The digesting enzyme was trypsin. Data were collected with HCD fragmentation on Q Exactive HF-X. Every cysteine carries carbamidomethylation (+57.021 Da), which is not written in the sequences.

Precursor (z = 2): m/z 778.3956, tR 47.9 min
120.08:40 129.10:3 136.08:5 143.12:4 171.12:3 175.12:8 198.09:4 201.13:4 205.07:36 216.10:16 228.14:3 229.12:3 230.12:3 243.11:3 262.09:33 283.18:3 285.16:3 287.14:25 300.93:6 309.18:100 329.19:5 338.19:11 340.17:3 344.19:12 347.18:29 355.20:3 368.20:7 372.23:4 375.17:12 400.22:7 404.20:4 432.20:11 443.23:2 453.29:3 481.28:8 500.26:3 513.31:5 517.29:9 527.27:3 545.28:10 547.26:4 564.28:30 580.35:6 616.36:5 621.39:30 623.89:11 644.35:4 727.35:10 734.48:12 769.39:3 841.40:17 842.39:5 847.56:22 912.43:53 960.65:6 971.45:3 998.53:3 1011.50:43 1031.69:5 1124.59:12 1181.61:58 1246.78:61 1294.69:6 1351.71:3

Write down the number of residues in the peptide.
It contains 14 residues.

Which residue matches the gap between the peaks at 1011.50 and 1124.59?
For a gap of 113.09, the match is leucine or isoleucine (L/I), with residue mass 113.08.

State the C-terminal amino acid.
Arginine (R)

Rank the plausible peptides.
M[Oxidation]GGIGLVANYPEYR [99%]

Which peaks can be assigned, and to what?
Y immonium (136.08); int. GI-CO (143.12); int. GI (171.12); y1 (175.12); b3-CH4SO (198.09); b2 (205.07); int. GGI (228.14); b3 (262.09); int. VAN (285.16); y2 (338.19); a4 (347.18); b5-CH4SO (368.20); b4 (375.17); a5 (404.20); b5 (432.20); b6-CH4SO (481.28); a6 (517.29); b6-H2O (527.27); b6 (545.28); y4-NH3 (547.26); y4 (564.28); b7-CH4SO (580.35); a7 (616.36); b7 (644.35); y5 (727.35); precursor-H2O²⁺ (769.39); y6 (841.40); y7 (912.43); y8 (1011.50); y9 (1124.59); y10 (1181.61); y11 (1294.69); y12 (1351.71)

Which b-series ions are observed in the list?
b2, b3, b4, b5, b6 and b7.